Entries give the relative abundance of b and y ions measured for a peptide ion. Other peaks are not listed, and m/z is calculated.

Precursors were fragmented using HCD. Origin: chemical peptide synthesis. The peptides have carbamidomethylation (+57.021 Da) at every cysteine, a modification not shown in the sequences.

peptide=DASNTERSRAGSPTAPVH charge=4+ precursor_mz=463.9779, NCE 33
picco 156.077: 100 = y1
picco 176.603: 3 = y3++
picco 187.071: 10 = b2
picco 212.121: 1 = y4++
picco 255.145: 6 = y2
picco 311.171: 3 = y6++
picco 352.198: 15 = y3
picco 423.235: 7 = y4
picco 489.255: 2 = y14+++
picco 524.283: 5 = y5
picco 527.269: 8 = y15+++
picco 556.280: 58 = y16+++
picco 579.959: 8 = y17+++
picco 616.784: 13 = b12++
picco 715.835: 4 = b14++
picco 733.379: 2 = y14++
picco 751.353: 2 = b15++
picco 765.389: 2 = y8

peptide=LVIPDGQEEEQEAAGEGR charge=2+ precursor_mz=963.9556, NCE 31
picco 175.119: 3 = y1
picco 213.160: 75 = b2
picco 232.140: 16 = y2
picco 326.244: 5 = b3
picco 361.183: 4 = y3
picco 418.204: 19 = y4
picco 489.242: 15 = y5
picco 560.279: 16 = y6
picco 666.787: 1 = y12++
picco 689.321: 13 = y7
picco 695.297: 1 = y13++
picco 801.337: 100 = y15++
picco 817.380: 14 = y8
picco 857.879: 26 = y16++
picco 946.422: 15 = y9
picco 1075.465: 16 = y10
picco 1110.531: 1 = b10
picco 1204.508: 14 = y11
picco 1332.566: 3 = y12
picco 1389.588: 14 = y13
picco 1504.615: 8 = y14
picco 1601.667: 42 = y15
picco 1714.751: 1 = y16

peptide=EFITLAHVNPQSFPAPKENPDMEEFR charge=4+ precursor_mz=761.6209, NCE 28
picco 175.119: 2 = y1
picco 226.119: 13 = y3++
picco 277.118: 22 = b2
picco 322.187: 8 = y2
picco 390.202: 3 = b3
picco 451.230: 3 = y3
picco 462.200: 5 = y7++
picco 491.250: 2 = b4
picco 520.577: 13 = y13+++
picco 561.801: 2 = b10++
picco 569.600: 4 = y14+++
picco 580.273: 4 = y4
picco 625.830: 1 = b11++
picco 647.790: 1 = y10++
picco 669.346: 4 = b12++
picco 673.647: 17 = y17+++
picco 696.317: 51 = y11++
picco 711.313: 8 = y5
picco 731.835: 8 = y12++
picco 780.362: 100 = y13++
picco 790.371: 6 = y20+++
picco 791.407: 2 = b14++
picco 812.430: 2 = b7
picco 814.050: 10 = y21+++
picco 826.340: 2 = y6
picco 851.745: 6 = y22+++
picco 853.896: 17 = y14++
picco 885.427: 28 = y23+++
picco 897.412: 32 = y15++
picco 911.499: 2 = b8
picco 923.122: 22 = y24+++
picco 961.441: 3 = y16++
picco 1009.967: 9 = y17++
picco 1025.542: 10 = b9
picco 1037.436: 6 = y8
picco 1066.989: 7 = y18++
picco 1116.523: 4 = y19++
picco 1166.478: 5 = y9
picco 1185.053: 2 = y20++
picco 1391.626: 4 = y11
picco 1462.663: 1 = y12
picco 1559.716: 2 = y13

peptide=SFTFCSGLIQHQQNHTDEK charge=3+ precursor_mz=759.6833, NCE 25
picco 235.108: 25 = b2
picco 276.155: 9 = y2
picco 336.155: 15 = b3
picco 689.329: 4 = y11++
picco 745.871: 3 = y12++
picco 774.382: 20 = y13++
picco 817.898: 50 = y14++
picco 897.913: 85 = y15++
picco 971.447: 67 = y16++
picco 1001.447: 10 = b17++
picco 1013.476: 9 = b9
picco 1021.971: 100 = y17++

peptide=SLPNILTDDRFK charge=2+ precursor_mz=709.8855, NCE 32
picco 147.113: 3 = y1
picco 201.123: 6 = b2
picco 294.181: 1 = y2
picco 298.176: 1 = b3
picco 391.196: 1 = y6++
picco 412.219: 2 = b4
picco 447.738: 1 = y7++
picco 450.282: 6 = y3
picco 504.280: 2 = y8++
picco 525.303: 2 = b5
picco 561.301: 6 = y9++
picco 565.309: 13 = y4
picco 609.828: 100 = y10++
picco 666.370: 2 = y11++
picco 680.336: 7 = y5
picco 781.384: 31 = y6
picco 894.468: 45 = y7
picco 1007.552: 17 = y8
picco 1121.595: 11 = y9
picco 1218.648: 19 = y10

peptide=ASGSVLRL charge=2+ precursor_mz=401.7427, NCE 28
picco 132.102: 1 = y1
picco 159.076: 25 = b2
picco 216.098: 1 = b3
picco 250.681: 1 = y4++
picco 288.203: 8 = y2
picco 294.197: 2 = y5++
picco 303.130: 2 = b4
picco 322.708: 1 = y6++
picco 336.195: 1 = b7++
picco 366.224: 2 = y7++
picco 401.287: 34 = y3
picco 402.198: 1 = b5
picco 500.355: 22 = y4
picco 587.388: 24 = y5
picco 644.409: 100 = y6
picco 671.383: 1 = b7
picco 731.441: 29 = y7

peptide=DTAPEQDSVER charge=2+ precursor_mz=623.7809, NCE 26
picco 175.119: 1 = y1
picco 217.082: 5 = b2
picco 288.119: 2 = b3
picco 304.162: 1 = y2
picco 367.177: 1 = y6++
picco 385.172: 1 = b4
picco 403.230: 1 = y3
picco 431.699: 1 = y7++
picco 480.225: 100 = y8++
picco 490.262: 3 = y4
picco 514.214: 1 = b5
picco 515.744: 27 = y9++
picco 605.289: 4 = y5
picco 642.273: 1 = b6
picco 733.348: 6 = y6
picco 757.300: 1 = b7
picco 862.390: 5 = y7
picco 943.400: 1 = b9
picco 959.443: 43 = y8
picco 1030.480: 5 = y9
picco 1072.443: 1 = b10

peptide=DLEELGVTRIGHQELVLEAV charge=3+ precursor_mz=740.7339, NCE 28
picco 118.086: 29 = y1
picco 189.123: 34 = y2
picco 229.118: 10 = b2
picco 318.166: 3 = y3
picco 358.161: 5 = b3
picco 431.250: 2 = y4
picco 487.203: 7 = b4
picco 600.288: 3 = b5
picco 657.309: 2 = b6
picco 660.849: 2 = b12++
picco 724.878: 5 = b13++
picco 756.377: 1 = b7
picco 789.400: 28 = b14++
picco 810.957: 1 = y15++
picco 845.942: 63 = b15++
picco 867.499: 2 = y16++
picco 895.476: 100 = b16++
picco 932.020: 2 = y17++
picco 952.018: 43 = b17++
picco 996.542: 3 = y18++
picco 1013.526: 2 = b9
picco 1016.539: 64 = b18++
picco 1052.058: 20 = b19++
picco 1126.610: 3 = b10
picco 1183.632: 1 = b11
picco 1320.691: 2 = b12

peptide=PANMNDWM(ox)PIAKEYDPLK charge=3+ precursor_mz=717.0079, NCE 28
picco 147.113: 32 = y1
picco 169.097: 30 = b2
picco 260.197: 10 = y2
picco 283.140: 33 = b3
picco 357.250: 100 = y3
picco 414.181: 3 = b4
picco 446.742: 3 = y7++
picco 482.261: 3 = y8++
picco 528.224: 3 = b5
picco 587.329: 18 = y10++
picco 635.340: 4 = y5
picco 643.250: 17 = b6
picco 660.847: 10 = y11++
picco 753.887: 15 = y12++
picco 757.842: 4 = b13++
picco 764.383: 10 = y6
picco 811.400: 4 = y13++
picco 829.330: 8 = b7
picco 868.422: 22 = y14++
picco 892.477: 10 = y7
picco 896.887: 35 = b15++
picco 933.942: 13 = y15++
picco 963.515: 22 = y8
picco 976.365: 11 = b8
picco 990.963: 35 = y16++
picco 1026.482: 22 = y17++
picco 1173.651: 36 = y10

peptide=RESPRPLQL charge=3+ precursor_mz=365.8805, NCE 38
picco 132.102: 54 = y1
picco 286.151: 25 = b2
picco 313.672: 100 = b5++
picco 362.198: 52 = b6++
picco 373.183: 44 = b3
picco 405.745: 14 = y7++
picco 418.741: 34 = b7++
picco 470.236: 10 = b4
picco 626.337: 5 = b5
picco 723.390: 8 = b6

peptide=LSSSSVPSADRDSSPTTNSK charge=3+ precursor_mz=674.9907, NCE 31
picco 147.113: 3 = y1
picco 201.123: 14 = b2
picco 225.121: 1 = y4++
picco 234.145: 4 = y2
picco 288.155: 1 = b3
picco 348.188: 4 = y3
picco 375.187: 1 = b4
picco 411.204: 1 = y8++
picco 449.235: 2 = y4
picco 462.219: 1 = b5
picco 546.768: 3 = y10++
picco 550.283: 1 = y5
picco 561.288: 1 = b6
picco 604.281: 1 = y11++
picco 639.800: 1 = y12++
picco 647.336: 4 = y6
picco 683.316: 3 = y13++
picco 731.842: 100 = y14++
picco 734.368: 1 = y7
picco 781.376: 12 = y15++
picco 821.400: 3 = y8
picco 824.892: 16 = y16++
picco 868.408: 14 = y17++
picco 911.924: 39 = y18++
picco 931.437: 1 = b10
picco 936.427: 1 = y9
picco 955.440: 24 = y19++
picco 1092.528: 1 = y10
picco 1207.555: 1 = y11
picco 1278.592: 1 = y12
picco 1365.624: 1 = y13
picco 1462.677: 5 = y14

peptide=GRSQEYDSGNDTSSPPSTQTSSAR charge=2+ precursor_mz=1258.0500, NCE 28
picco 175.119: 6 = y1
picco 214.130: 4 = b2
picco 558.263: 10 = b5
picco 721.326: 4 = b6
picco 750.374: 4 = y7
picco 836.353: 100 = b7
picco 1031.512: 30 = y10
picco 1118.544: 4 = y11
picco 1205.576: 7 = y12
picco 1209.477: 68 = b11
picco 1306.623: 75 = y13
picco 1484.588: 12 = b14
picco 1679.747: 43 = y17